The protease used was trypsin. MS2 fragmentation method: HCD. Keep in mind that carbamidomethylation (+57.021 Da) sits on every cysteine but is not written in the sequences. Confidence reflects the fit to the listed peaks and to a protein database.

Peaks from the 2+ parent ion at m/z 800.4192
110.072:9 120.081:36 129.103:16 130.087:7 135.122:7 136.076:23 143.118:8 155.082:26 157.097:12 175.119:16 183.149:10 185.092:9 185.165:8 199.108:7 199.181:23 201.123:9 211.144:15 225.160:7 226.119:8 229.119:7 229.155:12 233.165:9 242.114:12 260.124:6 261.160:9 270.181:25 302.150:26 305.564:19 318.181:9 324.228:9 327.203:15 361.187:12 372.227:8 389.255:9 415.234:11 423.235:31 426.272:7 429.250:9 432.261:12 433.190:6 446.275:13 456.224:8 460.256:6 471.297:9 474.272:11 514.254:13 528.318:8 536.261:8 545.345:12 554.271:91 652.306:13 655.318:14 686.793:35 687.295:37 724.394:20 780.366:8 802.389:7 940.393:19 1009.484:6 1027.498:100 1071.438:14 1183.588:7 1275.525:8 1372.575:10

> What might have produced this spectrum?
GVLFGVPGAFTPGCSK[+6.0201] [secure]

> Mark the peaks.
1027.498 is y10+, 554.271 is y5+, 120.081 is immonium F, 270.181 is b3+, 129.103 is a2+, 655.318 is y6+, 446.275 is a5+, 514.254 is y10++, 157.097 is b2+, 474.272 is b5+, 318.181 is int(LFG), 226.119 is int(PGA), 536.261 is y5-H2O+, 1183.588 is y12+, 135.122 is y1-H2O+, 802.389 is y7+, 1009.484 is y10-H2O+

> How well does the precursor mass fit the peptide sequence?
Calculation gives m/z 800.4184, hence an error of +1.0 ppm.

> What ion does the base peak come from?
m/z: 1027.498 | Ion: y10+ | Description: the last 10 residues (PGAFTPGCSK), charge 1+

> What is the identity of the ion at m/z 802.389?
The m/z 802.389 peak is y7+, meaning the last 7 residues (FTPGCSK), charge 1+.

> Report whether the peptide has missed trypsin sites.
No missed sites.